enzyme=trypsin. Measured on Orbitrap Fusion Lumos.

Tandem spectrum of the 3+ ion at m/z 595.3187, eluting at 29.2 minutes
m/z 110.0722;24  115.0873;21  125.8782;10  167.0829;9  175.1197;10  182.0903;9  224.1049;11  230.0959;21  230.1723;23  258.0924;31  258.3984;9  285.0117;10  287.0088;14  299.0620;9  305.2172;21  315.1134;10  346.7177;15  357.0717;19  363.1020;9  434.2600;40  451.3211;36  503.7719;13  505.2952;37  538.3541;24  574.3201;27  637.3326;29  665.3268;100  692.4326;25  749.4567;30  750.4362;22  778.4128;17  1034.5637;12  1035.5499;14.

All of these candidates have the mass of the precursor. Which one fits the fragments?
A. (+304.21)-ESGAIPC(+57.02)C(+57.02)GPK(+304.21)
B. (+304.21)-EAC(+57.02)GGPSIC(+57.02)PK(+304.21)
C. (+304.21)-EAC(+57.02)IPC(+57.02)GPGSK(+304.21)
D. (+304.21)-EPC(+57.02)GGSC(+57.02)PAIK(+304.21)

Choose C, (+304.21)-EAC(+57.02)IPC(+57.02)GPGSK(+304.21). Series b and y, matched ions: 2 for A, 4 for B, 10 for C and 2 for D.

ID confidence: almost certain, 99%
What each peak is: 665.3268 (b3), 434.2600 (b1), 505.2952 (b2), 451.3211 (y1), 258.0924 (PC(+57.02) internal), 749.4567 (y5), 637.3326 (a3), 692.4326 (y4), 538.3541 (y2), 230.0959 (PC(+57.02)-CO internal), 305.2172 (intact tag), 778.4128 (b4), 346.7177 (y4²⁺), 503.7719 (y7²⁺), 315.1134 (PC(+57.02)G internal)